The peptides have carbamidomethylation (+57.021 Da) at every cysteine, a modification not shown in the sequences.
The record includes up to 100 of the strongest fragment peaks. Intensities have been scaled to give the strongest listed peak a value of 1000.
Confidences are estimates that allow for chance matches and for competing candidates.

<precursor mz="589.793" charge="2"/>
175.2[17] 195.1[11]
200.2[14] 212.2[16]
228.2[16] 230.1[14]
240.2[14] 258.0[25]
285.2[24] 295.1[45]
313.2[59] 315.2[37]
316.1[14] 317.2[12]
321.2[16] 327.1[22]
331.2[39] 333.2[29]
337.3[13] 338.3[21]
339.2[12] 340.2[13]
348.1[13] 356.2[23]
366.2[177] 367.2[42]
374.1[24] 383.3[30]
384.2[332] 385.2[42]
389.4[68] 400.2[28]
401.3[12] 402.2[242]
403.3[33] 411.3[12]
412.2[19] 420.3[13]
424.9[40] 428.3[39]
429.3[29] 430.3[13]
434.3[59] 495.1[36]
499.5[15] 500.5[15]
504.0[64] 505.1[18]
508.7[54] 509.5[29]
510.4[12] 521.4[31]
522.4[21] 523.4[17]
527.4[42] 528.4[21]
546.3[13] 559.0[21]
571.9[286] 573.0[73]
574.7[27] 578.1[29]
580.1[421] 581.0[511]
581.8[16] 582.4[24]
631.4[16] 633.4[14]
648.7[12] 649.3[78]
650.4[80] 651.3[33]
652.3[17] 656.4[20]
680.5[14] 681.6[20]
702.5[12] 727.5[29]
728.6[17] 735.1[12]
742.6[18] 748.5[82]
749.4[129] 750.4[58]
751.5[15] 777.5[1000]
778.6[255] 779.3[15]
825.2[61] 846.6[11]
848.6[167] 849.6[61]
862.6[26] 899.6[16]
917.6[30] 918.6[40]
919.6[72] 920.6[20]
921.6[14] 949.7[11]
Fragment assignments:
* 333.2 = y3 +ASR
* 434.3 = y4 +T
* 777.5 = y7 +PVF
* 848.6 = y8 +A
* 331.2 = b4
* 402.2 = b5 +A
* 917.6 = b10
* 315.2 = y3-H2O
* 313.2 = b4-H2O
* 384.2 = b5-H2O
* 727.5 = b8-H2O
* 374.1 = a5
* 581.0 = p-H2O(2+)
* 385.2 = b5-H2O isotope
* 403.3 = b5 isotope
* 728.6 = b8-H2O isotope
* 778.6 = y7 isotope
* 849.6 = y8 isotope
Best hit: GDGTAPVFTASR, very high, 99%
Modifications: none
Calculated monoisotopic mass: 1177.5728 Da
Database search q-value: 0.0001
Protein: G domain-containing protein (Tb08.26A17.870, Q57XB3)
Residues whose order the peaks leave open: G1-T4, P6-F8, S11-R12

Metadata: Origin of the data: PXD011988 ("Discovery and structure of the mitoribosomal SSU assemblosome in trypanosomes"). Organism of origin: Trypanosoma brucei brucei TREU927. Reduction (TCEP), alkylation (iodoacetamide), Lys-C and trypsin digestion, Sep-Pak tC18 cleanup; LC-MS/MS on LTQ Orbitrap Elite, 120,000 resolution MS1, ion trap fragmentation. Recorded for this sample: strain: TREU927; material: affinity-purified mitoribosomal small subunit assembly intermediate. Cleaved with trypsin. The mass spectrometer used for acquisition was LTQ Orbitrap Elite. Expect fragment mass errors of up to 0.5 m/z.